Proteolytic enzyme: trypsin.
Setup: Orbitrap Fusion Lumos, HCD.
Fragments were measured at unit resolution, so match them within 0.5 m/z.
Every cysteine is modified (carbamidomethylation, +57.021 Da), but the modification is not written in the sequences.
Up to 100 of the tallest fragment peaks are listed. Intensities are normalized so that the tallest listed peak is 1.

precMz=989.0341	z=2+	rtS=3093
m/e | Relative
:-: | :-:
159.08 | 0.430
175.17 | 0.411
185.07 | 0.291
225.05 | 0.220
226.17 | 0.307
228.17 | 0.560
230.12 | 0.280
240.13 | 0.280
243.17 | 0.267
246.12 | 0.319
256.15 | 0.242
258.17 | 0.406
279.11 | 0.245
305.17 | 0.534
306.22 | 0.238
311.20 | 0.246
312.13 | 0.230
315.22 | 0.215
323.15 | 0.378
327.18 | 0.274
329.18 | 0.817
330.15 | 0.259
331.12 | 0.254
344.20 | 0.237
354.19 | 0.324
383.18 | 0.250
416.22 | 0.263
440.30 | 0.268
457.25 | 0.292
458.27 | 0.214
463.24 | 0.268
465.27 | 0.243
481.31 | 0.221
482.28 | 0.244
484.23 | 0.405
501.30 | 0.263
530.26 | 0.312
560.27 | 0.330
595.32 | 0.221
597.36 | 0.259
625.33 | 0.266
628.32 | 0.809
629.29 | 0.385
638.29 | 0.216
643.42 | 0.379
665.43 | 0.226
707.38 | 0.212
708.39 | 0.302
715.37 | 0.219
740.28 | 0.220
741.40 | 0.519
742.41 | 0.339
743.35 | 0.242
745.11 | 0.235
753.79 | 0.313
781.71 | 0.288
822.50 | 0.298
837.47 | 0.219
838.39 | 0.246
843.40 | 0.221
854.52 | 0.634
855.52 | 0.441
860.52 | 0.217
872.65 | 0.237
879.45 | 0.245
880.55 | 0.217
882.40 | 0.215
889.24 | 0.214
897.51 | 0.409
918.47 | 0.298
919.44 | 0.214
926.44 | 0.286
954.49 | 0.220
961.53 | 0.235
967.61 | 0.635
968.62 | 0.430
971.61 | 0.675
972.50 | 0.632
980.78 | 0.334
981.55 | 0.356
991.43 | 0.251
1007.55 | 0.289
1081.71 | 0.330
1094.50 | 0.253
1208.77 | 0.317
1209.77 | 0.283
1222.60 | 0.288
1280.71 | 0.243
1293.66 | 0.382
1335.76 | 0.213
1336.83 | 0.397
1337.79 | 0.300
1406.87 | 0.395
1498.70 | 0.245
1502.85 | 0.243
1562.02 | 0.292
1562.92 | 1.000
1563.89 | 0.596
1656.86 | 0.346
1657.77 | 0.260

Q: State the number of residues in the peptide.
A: 19 residues in total.

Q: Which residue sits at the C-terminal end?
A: Arginine, R.

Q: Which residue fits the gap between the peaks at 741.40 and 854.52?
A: The match is leucine or isoleucine (L/I): gap 113.12, residue mass 113.08.

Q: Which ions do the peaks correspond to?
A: y1 at 175.17; y3 at 329.18; y5 at 457.25; y7 at 628.32; y8 at 741.40; y9 at 854.52; y10 at 967.61; y10 2+ at 484.23; y12 at 1208.77; y13 at 1336.83; y15 at 1562.02; y15 2+ at 781.71; b2 at 159.08; b4 at 416.22; b8 at 897.51; b13 at 1406.87; y3-H2O at 311.20; y5-NH3 at 440.30; y9-NH3 at 837.47; b8-H2O at 879.45; b14-H2O at 1502.85; y7 isotope at 629.29; y9 isotope at 855.52; y10 isotope at 968.62; y12 isotope at 1209.77; y13 isotope at 1337.79

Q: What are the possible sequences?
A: SAEQPQQQLLLLGNGAPGR, 0.99